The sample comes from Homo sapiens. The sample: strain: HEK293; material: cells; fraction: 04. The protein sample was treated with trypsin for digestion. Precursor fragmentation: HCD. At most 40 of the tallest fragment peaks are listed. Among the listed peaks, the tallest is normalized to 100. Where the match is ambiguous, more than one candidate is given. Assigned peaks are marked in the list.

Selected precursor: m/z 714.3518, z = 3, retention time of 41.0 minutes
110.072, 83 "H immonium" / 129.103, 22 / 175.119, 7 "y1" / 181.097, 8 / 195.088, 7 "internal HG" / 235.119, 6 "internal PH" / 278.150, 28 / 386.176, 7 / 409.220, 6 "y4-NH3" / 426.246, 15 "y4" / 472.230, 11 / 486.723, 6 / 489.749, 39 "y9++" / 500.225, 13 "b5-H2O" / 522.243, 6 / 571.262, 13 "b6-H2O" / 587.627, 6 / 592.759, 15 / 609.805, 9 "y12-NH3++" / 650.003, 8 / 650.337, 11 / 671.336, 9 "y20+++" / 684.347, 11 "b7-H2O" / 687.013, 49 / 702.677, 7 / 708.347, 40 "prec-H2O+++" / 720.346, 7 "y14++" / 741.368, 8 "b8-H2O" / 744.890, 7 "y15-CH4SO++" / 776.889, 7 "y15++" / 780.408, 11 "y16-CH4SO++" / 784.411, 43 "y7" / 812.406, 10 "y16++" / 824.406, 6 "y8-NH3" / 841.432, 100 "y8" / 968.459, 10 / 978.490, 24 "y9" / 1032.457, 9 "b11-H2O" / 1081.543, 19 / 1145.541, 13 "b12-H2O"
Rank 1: EPGPHALGM(ox)SGLHGPNFPGPR (prob. 0.90)
PTMs: oxidation on M9
Theoretical neutral mass: 2140.0272 Da
Precursor mass error: +3.0 ppm
Explained intensity: 70%
Order taken from the database: P2-H5, G8-L12, P15-F17, P18-P20